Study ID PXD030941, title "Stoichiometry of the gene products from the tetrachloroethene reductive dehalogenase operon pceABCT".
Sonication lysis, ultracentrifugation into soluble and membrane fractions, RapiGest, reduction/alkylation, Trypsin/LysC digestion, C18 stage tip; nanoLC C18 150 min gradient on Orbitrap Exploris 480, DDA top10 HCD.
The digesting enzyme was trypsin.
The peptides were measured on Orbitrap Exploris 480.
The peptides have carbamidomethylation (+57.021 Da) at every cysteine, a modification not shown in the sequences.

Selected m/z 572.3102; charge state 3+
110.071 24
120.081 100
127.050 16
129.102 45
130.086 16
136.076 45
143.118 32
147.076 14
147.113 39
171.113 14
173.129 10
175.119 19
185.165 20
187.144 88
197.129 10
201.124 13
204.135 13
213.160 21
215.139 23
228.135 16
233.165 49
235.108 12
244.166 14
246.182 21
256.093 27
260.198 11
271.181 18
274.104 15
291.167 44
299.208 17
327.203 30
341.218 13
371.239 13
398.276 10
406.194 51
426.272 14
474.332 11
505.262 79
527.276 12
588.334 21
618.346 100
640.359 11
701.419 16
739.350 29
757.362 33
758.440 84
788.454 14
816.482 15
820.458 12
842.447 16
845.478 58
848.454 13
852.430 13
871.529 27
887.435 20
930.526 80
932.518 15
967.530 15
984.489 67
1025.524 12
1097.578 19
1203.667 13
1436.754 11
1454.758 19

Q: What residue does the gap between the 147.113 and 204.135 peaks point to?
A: The gap comes to 57.022. The residue that fits is glycine (G), residue mass 57.021.

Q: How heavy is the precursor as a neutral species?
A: That works out to 1713.909 Da: (m/z − 1.00728) × 3.

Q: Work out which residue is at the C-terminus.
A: K = lysine.

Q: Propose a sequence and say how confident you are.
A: FIGGHGTSIGGIIVDSGK
Estimated confidence: 99%
Next best: none

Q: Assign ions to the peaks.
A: 110.071 (imm(H)), 120.081 (imm(F)), 129.102 (y1-H2O), 130.086 (y1-NH3), 143.118 (internal-IG-CO), 147.113 (y1), 171.113 (internal-IG), 173.129 (internal-SI-CO), 185.165 (internal-IV-CO), 201.124 (internal-SI), 204.135 (y2), 213.160 (internal-IV), 228.135 (internal-IGG), 233.165 (a2), 291.167 (y3), 341.218 (internal-IGGI), 406.194 (y4), 505.262 (y5), 618.346 (y6), 739.350 (b8-H2O), 757.362 (b8), 788.454 (y8), 845.478 (y9), 852.430 (b9-H2O), 984.489 (b11), 1097.578 (b12), 1203.667 (y13), 1436.754 (y16-H2O), 1454.758 (y16)

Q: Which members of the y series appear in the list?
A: y1, y2, y3, y4, y5, y6, y8, y9, y13 and y16.

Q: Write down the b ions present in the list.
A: b8, b11 and b12.

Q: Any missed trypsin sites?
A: No site was missed.